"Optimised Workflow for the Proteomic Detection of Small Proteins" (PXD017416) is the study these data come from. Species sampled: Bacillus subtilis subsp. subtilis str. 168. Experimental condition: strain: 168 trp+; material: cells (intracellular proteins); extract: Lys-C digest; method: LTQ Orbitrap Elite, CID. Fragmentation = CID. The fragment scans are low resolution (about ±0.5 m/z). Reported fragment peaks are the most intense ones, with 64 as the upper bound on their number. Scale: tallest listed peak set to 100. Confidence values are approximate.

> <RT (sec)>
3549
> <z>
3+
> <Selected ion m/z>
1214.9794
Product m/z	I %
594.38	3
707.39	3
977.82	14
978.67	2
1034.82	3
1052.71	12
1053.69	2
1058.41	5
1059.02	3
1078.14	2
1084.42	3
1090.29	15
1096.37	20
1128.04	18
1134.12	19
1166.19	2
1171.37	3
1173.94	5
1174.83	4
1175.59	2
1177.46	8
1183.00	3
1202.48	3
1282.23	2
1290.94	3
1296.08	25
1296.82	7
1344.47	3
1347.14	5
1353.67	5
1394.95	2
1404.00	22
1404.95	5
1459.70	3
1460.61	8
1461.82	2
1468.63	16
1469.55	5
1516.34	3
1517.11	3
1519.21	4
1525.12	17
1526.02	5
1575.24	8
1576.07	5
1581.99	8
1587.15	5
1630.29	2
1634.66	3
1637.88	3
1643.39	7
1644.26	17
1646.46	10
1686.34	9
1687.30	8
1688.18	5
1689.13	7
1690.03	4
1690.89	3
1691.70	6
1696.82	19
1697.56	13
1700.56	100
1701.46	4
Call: IHTELIETDSTGLYDALREQ[Deamidated]VSRFSGGPVIIPK
Reliability: moderate
Measured neutral mass: 3641.916 Da
Peak assignments:
594.38,b5
707.39,b6
977.82,y18^2
1052.71,b9 or b29-18^3
1096.37,b30^3
1134.12,b31^3
1173.94,y21^2
1296.08,y24^2
1353.67,y25^2
1404.00,y26^2
1468.63,y27^2
1525.12,y28^2
1581.99,y29^2
1644.26,b30^2
1646.46,y30^2
1696.82,y31^2
1700.56,b31^2